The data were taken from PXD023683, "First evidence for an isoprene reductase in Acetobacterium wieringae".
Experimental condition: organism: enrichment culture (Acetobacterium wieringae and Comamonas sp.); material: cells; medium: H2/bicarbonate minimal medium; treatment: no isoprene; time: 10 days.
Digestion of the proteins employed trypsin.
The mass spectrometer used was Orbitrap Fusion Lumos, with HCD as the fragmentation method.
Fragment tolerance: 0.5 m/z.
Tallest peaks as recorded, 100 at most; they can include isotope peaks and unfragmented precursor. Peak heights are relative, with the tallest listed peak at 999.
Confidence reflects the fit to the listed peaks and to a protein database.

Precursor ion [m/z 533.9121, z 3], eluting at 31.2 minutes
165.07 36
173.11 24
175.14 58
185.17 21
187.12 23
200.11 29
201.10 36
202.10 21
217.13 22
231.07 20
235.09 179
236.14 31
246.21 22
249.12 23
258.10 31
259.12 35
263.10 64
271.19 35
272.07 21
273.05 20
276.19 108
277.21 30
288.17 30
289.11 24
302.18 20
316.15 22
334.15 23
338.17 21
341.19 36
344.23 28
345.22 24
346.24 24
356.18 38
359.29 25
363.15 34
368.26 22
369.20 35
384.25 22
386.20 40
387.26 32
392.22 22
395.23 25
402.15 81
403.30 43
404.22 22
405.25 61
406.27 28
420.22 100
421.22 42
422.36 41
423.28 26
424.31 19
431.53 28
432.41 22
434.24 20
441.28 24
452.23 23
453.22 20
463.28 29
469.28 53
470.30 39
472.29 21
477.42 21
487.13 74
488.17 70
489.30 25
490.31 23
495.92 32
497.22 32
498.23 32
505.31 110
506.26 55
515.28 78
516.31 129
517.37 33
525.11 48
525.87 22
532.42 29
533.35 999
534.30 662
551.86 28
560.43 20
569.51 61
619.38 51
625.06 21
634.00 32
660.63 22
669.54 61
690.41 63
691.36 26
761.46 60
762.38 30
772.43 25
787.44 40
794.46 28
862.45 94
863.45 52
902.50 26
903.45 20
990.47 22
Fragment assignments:
175.14: y1 +R
338.17: y2 +Y
395.23: y3 +G
619.38: y5 +SH
690.41: y6 +A
761.46: y7 +A
862.45: y8 +T
990.47: y9 +Q
569.51: y10++ +F
634.00: y11++ +E
669.54: y12++ +A
263.10: b2 +DF
334.15: b3 +A
463.28: b4 +E
420.22: b7++ +FQT
316.15: b3-H2O
235.09: a2
691.36: y6 isotope
762.38: y7 isotope
863.45: y8 isotope
Top hit: DFAEFQTAASHGYR 99%
Modified residues: none
Theoretical neutral mass: 1598.7114 Da
Precursor error: +1.9 ppm
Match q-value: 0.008
Residues whose order the peaks leave open: D1-F2, S10-H11